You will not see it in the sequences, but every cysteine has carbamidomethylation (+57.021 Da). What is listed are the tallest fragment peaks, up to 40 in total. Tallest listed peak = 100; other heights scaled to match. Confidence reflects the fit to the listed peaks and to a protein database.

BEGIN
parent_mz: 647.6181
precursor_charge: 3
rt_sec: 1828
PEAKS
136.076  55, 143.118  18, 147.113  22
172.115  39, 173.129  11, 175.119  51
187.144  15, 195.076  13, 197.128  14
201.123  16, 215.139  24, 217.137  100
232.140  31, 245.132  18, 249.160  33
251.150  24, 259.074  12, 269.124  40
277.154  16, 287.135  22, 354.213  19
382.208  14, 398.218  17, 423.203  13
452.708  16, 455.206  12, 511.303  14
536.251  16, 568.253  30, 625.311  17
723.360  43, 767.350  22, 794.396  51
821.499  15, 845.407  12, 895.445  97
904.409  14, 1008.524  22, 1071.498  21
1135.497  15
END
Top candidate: MIEM(ox)GIDPEHM(ox)TWYR (0.90)
Modifications: oxidation on M4 and oxidation on M11; Chemical formula: C84H125N21O26S3; Precursor mass error: +3.0 ppm; Matched intensity: 34%; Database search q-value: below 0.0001; Taxon: Aliivibrio salmonicida; Precursor neutral mass: 1939.832 Da; Stretches of unproven order: M1-I2, E3-D7, P8-E9, H10-M11, T12-Y14
Ions assigned: a2 (217.137) | Imm-Y (136.076) | y1 (175.119) | y8++ (568.253) | y8-CH4SO (1071.498) | b2 (245.132) | y4 (625.311) | y8-CH4SO++ (536.251) | y8 (1135.497) | y6-CH4SO++ (423.203) | y6-CH4SO (845.407) | y6++ (455.206)
Looks chimeric with: AGGTITAGCFLAR [z=2] - b4 (287.135) | y6 (723.360) | y7 (794.396) | y8 (895.445) | y9 (1008.524)

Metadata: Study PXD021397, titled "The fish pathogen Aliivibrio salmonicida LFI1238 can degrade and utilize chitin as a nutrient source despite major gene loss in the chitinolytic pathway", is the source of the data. Sample organism: Aliivibrio salmonicida LFI1238. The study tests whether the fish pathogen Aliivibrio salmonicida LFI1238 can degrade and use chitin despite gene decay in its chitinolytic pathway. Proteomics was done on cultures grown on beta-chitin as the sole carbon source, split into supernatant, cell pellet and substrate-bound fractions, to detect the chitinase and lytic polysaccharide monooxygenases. Sample conditions: strain: LFI1238; medium: minimal medium with 1% beta-chitin as sole carbon source; time: mid-exponential phase. The proteins underwent trypsin digestion. The instrument in this experiment was Q Exactive; ions were fragmented by HCD.